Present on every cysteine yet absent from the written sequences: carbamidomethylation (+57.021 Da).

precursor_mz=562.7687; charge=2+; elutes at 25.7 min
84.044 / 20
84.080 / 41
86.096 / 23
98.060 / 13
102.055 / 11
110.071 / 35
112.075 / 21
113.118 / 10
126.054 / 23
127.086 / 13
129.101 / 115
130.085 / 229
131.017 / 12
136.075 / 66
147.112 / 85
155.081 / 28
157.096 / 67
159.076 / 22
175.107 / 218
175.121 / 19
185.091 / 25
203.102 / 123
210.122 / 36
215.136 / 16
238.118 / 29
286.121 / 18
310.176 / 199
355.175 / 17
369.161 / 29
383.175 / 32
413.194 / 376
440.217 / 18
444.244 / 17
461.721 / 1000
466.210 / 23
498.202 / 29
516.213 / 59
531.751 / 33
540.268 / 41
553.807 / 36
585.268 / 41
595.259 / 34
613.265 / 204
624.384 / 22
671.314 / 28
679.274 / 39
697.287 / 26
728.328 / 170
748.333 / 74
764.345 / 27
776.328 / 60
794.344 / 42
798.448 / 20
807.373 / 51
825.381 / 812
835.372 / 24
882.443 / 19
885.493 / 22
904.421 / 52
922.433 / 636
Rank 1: TTPPGMTEYK (almost certain)
Molecular formula: C49H77N11O17S; Error: +0.8 ppm; Matched intensity: 84%; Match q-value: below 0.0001; Measured neutral mass: 1123.523 Da; Order not fixed by the main ion series: G5-M6, T7-E8
Marked peaks: y8 2+ (461.721), y7 (825.381), y8 (922.433), y7 2+ (413.194), y1-NH3 (130.085), a2 (175.107), internal-PPGMTE (613.265), y2 (310.176), y6 (728.328), b2 (203.102), y1-H2O (129.101), y1 (147.112), imm(Y) (136.075), internal-PGMTE (516.213), y8-H2O (904.421), y7-H2O (807.373), b6 (585.268), y4 (540.268), imm(K-NH3) (84.080), internal-PGMTEY (679.274), internal-PPGM (383.175), internal-PG (155.081), b2-H2O (185.091), imm(E-H2O) (84.044), internal-PGM (286.121), internal-PG-CO (127.086), imm(E) (102.055)

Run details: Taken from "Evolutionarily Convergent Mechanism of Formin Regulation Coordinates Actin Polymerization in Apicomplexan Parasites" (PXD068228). organism=Toxoplasma gondii ME49. Conditions of this sample: strain: ME49; extract: in-gel tryptic digest. Digestion protease: trypsin. Instrument = Orbitrap Eclipse.